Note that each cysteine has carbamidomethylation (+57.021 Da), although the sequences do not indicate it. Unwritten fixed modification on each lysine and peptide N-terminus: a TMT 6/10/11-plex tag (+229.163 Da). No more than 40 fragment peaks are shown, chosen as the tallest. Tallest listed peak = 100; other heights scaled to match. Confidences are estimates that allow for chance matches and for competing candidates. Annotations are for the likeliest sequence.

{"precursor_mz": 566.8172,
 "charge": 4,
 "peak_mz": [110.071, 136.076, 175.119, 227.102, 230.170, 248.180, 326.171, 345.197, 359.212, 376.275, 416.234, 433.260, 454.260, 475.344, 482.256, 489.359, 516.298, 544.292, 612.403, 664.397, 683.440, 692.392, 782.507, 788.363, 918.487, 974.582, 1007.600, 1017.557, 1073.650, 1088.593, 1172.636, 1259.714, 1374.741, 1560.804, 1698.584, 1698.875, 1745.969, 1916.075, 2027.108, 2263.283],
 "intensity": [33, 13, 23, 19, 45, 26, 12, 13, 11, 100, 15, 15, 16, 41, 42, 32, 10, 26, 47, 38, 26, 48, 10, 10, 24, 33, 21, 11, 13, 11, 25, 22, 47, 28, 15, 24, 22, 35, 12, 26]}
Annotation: 376.28 is y1; 489.36 is y2; 454.26 is b2; 974.58 is b4; 1073.65 is b5; 1259.71 is b7; 1374.74 is b8; 1560.80 is b10; 110.07 is H immonium; 136.08 is Y immonium; 230.17 is cleaved tag
Best match: SHYKVGEN(deam)ADSQIK
Match probability: 90%
Chemical formula: C91[13C]12H165N22[15N]3O31
Monoisotopic mass: 2263.2417 Da
Intensity explained: 37%
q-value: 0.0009
Protein: Histone H1.0 (H1-0, P07305)
Residues: 56-69
Neutral mass: 2263.240 Da
Residues the ladder does not order: S1-H2, Y3-K4, G6-E7, A9-D10, S11-Q12

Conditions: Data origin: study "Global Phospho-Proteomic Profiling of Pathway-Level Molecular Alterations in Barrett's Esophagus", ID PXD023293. Sample origin: Homo sapiens. Sample details: material: esophageal biopsy; multiplexed: Barrett's esophagus, paired adjacent normal and non-Barrett's control biopsies. Digestion protease: trypsin. Instrument used: Q Exactive HF-X. Where isotope peaks gave a fragment's charge, it was converted to its singly charged m/z.